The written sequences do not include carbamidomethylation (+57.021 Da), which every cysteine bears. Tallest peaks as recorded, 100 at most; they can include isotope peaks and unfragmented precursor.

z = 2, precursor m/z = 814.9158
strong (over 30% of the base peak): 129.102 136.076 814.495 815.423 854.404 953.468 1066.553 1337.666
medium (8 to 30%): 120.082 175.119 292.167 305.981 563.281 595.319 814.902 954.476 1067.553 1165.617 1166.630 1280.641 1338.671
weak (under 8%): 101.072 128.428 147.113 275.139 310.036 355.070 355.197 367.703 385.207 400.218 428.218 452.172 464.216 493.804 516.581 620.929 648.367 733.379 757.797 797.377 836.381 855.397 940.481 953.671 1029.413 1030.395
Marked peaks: 175.119 (y1 +R), 595.319 (y5), 797.377 (y7 +SD), 854.404 (y8 +G), 953.468 (y9 +V), 1066.553 (y10 +I), 1165.617 (y11 +V), 1280.641 (y12 +D), 1337.666 (y13 +G), 733.379 (y14++ +K), 292.167 (b2 +YK), 464.216 (b4 +GD), 563.281 (b5 +V), 836.381 (y8-H2O), 275.139 (b2-NH3), 385.207 (internal GDVI), 400.218 (internal KGDV), 120.082 (immonium F), 136.076 (immonium Y), 954.476 (y9 13C), 1067.553 (y10 13C), 1166.630 (y11 13C), 1338.671 (y13 13C)
Top hit: YKGDVIVGSDTTAFR
Certainty: 0.99
Elemental formula: C72H113N19O24; Theoretical neutral mass: 1627.8206 Da; Error: -2.2 ppm; Explained intensity: 61%; Taxon: Clostridioides difficile

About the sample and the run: Sample origin: Clostridioides difficile 630. The study characterises CotL, a spore coat protein of Clostridioides difficile needed for assembly of the spore coat and exosporium. Shotgun proteomics of purified spores was used to identify spore proteins. Only one run, from strain 630 spores, is deposited here. Sample details: strain: 630; material: spores; extract: total spore proteins, urea 8 M. Peptides were produced with trypsin as the protease. Fragmentation by HCD; spectra measured on Q Exactive HF.